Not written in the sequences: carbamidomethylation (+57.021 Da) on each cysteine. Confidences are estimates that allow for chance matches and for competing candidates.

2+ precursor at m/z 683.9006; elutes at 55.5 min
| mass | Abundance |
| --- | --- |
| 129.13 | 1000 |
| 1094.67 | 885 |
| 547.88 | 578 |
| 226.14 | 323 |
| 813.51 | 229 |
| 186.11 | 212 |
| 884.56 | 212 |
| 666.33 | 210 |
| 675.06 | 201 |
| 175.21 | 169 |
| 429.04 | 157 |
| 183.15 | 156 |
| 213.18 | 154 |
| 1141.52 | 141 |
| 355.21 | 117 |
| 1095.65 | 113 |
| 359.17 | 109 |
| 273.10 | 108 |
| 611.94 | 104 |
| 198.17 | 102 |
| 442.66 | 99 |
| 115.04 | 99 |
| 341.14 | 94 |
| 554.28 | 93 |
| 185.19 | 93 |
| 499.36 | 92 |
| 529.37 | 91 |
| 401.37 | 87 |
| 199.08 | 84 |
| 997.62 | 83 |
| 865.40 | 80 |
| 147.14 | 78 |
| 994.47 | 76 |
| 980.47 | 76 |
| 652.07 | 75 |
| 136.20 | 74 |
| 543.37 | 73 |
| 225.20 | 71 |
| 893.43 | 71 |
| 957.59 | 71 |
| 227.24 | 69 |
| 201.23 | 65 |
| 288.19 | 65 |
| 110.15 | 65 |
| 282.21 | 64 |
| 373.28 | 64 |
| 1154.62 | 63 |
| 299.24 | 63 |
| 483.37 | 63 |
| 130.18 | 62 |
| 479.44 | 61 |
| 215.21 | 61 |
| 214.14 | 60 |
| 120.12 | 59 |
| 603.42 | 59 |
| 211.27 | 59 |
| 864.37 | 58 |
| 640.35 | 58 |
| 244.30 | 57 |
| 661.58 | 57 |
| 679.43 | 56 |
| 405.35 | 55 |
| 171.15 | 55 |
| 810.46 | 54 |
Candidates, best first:
1) SGKPLAFHQLIR | secure, 99%
Formula: C63H103N19O15
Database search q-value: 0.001
Residues whose order the peaks leave open: none
Fragment assignments: 1094.67 is y9, 547.88 is y9^2, 813.51 is y6, 884.56 is y7, 666.33 is y5, 675.06 is p-H2O^2, 175.21 is y1, 1095.65 is y9 13C, 273.10 is b3, 611.94 is y10^2, 442.66 is y7^2, 554.28 is b6, 499.36 is y8^2, 529.37 is y4, 401.37 is y3, 997.62 is y8, 980.47 is y8-NH3, 288.19 is y2, 110.15 is H immonium, 483.37 is b5, 120.12 is F immonium, 640.35 is y11^2, 810.46 is a8

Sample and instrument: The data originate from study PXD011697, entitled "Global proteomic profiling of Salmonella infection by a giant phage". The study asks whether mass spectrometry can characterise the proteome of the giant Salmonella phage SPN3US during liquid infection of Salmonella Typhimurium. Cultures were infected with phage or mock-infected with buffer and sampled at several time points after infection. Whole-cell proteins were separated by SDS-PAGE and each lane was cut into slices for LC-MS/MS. Sample conditions: organism: Salmonella enterica serovar Typhimurium; material: cells; medium: M9CA medium with glucose. The protease here was trypsin. Spectrometer: Orbitrap Fusion Lumos. Expect fragment mass errors of up to 0.5 m/z.